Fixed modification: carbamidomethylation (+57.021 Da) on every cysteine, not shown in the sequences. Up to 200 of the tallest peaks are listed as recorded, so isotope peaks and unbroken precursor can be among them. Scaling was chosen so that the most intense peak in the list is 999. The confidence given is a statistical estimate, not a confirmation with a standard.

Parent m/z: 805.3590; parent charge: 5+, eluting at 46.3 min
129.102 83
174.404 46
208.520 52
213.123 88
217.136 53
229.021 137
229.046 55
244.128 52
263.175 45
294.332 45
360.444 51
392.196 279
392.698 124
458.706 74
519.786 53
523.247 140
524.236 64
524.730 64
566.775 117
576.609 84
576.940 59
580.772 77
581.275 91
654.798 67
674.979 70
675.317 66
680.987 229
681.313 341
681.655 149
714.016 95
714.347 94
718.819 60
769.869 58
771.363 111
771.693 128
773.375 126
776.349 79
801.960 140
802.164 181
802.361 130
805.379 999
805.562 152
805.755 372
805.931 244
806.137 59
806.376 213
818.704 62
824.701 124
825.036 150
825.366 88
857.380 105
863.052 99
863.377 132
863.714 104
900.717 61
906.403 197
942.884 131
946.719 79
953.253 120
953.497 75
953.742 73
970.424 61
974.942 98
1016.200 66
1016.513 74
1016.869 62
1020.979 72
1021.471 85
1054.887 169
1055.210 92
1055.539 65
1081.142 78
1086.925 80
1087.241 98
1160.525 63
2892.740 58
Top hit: KDSAQRDDMIFEDCGDVPSEPKERGDFN[Deamidated]HERGER
Est. probability: 0.80
Other contenders: none found
Identified fragments: 244.128 -> b2; 392.196 -> y6^2; 392.698 -> y6^2 13C; 458.706 -> b8^2; 523.247 -> y8^2; 524.236 -> b9^2; 576.609 -> y14^3; 576.940 -> y14^3 13C; 580.772 -> b10^2; 581.275 -> b10^2 13C; 680.987 -> y17^3; 714.016 -> y18^3; 714.347 -> y18^3 13C; 718.819 -> b12^2; 771.363 -> y20^3; 771.693 -> y20^3 13C; 776.349 -> b13^2; 801.960 -> prec-NH3^5; 802.164 -> prec-NH3^5 13C; 802.361 -> prec-NH3^5 13C2; 824.701 -> y21^3; 825.036 -> y21^3 13C; 825.366 -> y21^3 13C2; 863.052 -> y22^3; 1020.979 -> y17^2; 1160.525 -> b10

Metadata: Taxon: Homo sapiens. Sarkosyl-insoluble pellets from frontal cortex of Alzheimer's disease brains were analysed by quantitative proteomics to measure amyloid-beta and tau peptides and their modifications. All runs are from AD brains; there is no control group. Sample conditions: material: frontal cortex; clinical group: Alzheimer's disease. Proteins were digested with Lys-N. Spectra from Orbitrap Eclipse, fragmentation method HCD.